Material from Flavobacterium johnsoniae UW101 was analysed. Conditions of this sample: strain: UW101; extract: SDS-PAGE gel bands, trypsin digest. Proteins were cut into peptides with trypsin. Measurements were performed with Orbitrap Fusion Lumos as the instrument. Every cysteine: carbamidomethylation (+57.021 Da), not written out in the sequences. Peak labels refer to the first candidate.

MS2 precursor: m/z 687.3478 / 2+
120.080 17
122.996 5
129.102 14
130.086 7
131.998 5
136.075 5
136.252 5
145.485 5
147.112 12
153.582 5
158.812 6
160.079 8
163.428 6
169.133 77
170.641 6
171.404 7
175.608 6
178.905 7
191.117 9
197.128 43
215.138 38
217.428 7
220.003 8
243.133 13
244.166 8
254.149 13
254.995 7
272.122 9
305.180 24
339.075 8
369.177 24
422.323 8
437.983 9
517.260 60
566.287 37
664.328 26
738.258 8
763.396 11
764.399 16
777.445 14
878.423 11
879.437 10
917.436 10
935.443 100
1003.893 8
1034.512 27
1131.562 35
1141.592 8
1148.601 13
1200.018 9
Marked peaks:
147.112 y1+
305.180 y3+
517.260 y5+
664.328 y6+
763.396 y7+
878.423 y8+
935.443 y9+
1034.512 y10+
1131.562 y11+
566.287 y11++
243.133 b2+
129.102 y1-H2O+
130.086 y1-NH3+
917.436 y9-H2O+
215.138 a2+
169.133 internal-PV-CO
197.128 internal-PV
254.149 internal-PVG
272.122 internal-VGD
369.177 internal-PVGD
120.080 immonium F
Candidate sequences:
* ELPVGDVFPN[Deamidated]GTK	0.98
Calculated mass: 1372.6874 Da
Error: -4.7 ppm
Intensity explained: 73%
From protein: Candidate alpha glycosidase Glycoside hydrolase family 13 (Fjoh_1398, A5FK35)
Location: 510-522
Measured neutral mass: 1372.681 Da
Order taken from the database: E1-L2, P9-N10, G11-T12